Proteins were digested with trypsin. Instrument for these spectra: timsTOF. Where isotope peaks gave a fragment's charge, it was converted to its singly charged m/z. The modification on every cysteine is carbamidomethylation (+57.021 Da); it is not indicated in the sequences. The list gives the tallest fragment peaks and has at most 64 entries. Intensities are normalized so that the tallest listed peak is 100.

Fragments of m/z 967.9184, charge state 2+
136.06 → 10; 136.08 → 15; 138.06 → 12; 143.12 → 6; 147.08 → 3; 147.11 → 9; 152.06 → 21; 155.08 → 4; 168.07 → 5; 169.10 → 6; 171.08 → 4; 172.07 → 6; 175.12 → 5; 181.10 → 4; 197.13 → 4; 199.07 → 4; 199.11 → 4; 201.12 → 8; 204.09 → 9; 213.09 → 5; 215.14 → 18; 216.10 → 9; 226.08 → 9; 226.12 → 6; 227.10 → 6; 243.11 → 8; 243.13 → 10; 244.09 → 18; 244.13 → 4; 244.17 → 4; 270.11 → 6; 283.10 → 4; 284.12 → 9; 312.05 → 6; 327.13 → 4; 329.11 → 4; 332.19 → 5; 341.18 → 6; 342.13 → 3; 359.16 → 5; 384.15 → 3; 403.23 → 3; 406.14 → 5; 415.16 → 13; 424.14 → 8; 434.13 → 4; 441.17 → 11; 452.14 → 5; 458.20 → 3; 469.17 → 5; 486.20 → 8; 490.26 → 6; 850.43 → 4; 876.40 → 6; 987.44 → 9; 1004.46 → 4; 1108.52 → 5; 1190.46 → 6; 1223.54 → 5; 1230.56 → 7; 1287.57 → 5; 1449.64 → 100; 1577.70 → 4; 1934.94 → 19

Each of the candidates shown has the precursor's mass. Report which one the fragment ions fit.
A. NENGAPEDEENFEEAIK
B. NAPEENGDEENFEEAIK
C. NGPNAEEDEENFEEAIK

Choice A (NENGAPEDEENFEEAIK).

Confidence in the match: confident, 99%
Peak identities:
m/z 147.11: y1
m/z 216.10: a2
m/z 226.08: b2-H2O
m/z 226.12: int. GAP
m/z 243.11: int. NGA
m/z 244.09: b2
m/z 342.13: int. PED
m/z 415.16: b4
m/z 458.20: a5
m/z 469.17: b5-NH3
m/z 486.20: b5
m/z 850.43: y7
m/z 1108.52: y9
m/z 1223.54: y10
m/z 1449.64: y12
m/z 1577.70: y14